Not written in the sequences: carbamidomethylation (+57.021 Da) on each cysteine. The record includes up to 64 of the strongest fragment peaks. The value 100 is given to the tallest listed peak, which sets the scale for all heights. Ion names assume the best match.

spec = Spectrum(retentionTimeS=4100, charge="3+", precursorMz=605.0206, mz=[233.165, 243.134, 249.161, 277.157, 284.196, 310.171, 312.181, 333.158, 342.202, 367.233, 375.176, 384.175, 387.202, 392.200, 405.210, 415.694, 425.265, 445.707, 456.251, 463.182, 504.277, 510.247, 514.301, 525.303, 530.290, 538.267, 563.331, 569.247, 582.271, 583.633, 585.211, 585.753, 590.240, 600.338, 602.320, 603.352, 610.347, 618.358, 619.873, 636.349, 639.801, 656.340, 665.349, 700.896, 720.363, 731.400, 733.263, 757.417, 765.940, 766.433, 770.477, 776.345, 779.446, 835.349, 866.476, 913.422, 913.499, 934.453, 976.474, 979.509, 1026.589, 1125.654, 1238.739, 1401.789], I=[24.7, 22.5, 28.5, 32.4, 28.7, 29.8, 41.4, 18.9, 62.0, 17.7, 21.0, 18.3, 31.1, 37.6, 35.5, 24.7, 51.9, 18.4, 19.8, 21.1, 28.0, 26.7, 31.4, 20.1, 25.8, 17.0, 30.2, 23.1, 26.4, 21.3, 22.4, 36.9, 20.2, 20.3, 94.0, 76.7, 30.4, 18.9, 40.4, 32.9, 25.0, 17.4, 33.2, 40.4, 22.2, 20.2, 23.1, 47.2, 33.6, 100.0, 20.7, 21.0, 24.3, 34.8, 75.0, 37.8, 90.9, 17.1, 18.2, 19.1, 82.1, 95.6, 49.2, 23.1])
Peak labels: 312.181 -> y2 +HR; 425.265 -> y3 +L; 766.433 -> y6 +NNI; 913.499 -> y7 +F; 1026.589 -> y8 +L; 1125.654 -> y9 +V; 563.331 -> y9^2; 1238.739 -> y10 +I; 619.873 -> y10^2; 1401.789 -> y11 +Y; 284.196 -> b3 +AIV
Ranking:
#1 AIVQYIVLFNNILHR, 0.99
Modified residues: none | Monoisotopic mass: 1812.0410 Da | Precursor error: -0.6 ppm | Backbone bonds with an ion: 9 of 14 | Neutral mass: 1812.040 Da | Order not shown by the fragments: A1-V3, N10-I12, H14-R15

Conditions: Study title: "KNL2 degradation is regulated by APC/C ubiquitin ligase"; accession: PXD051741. Origin (species): Arabidopsis thaliana. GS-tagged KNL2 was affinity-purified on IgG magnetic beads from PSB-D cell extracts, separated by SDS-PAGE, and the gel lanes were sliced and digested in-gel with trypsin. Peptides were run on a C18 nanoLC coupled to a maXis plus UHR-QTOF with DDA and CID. Experimental condition: extract: IgG bead affinity purification, in-gel tryptic digest. Protease for the digest: trypsin. Recorded on maXis.